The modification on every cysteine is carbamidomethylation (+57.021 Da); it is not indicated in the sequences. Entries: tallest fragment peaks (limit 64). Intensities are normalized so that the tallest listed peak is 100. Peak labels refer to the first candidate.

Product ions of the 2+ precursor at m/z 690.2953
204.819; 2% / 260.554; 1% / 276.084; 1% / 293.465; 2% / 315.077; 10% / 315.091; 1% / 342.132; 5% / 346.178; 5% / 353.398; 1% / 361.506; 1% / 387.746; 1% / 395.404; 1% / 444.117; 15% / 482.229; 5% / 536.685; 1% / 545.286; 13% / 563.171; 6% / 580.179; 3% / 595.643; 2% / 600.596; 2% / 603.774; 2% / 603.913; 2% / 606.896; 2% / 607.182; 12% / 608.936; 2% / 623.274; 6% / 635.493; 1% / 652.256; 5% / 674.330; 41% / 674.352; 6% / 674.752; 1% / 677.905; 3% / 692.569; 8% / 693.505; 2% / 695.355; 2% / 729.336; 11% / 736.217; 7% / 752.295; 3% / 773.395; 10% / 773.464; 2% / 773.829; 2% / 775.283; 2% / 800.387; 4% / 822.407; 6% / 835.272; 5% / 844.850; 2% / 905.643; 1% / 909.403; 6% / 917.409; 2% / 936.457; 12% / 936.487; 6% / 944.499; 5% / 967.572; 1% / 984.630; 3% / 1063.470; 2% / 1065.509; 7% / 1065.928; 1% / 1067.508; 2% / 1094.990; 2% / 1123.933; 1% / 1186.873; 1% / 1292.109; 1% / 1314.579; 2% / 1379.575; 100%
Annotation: 545.286 = y4, 674.330 = y5 +E, 773.395 = y6 +V, 936.457 = y7 +Y, 1065.509 = y8 +E, 315.077 = b2 +AY[+79.9663], 444.117 = b3 +E, 607.182 = b4 +Y, 1379.575 = precursor
Interpretation: AY[+79.9663]EYVECPIR [99%]
Mods: phosphorylation on Y2
Formula: C58H87N14O21PS
Calculated mass: 1378.5629 Da
Matched intensity: 58%
Cleavages seen: 5 of 9
Protein: Holocytochrome c-type synthase (HCCS, P53701)
Species: Homo sapiens
Neutral mass: 1378.576 Da
Residues whose order the peaks leave open: A1-Y2, C7-R10

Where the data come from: Sample species: Homo sapiens. The proteins were cleaved with trypsin.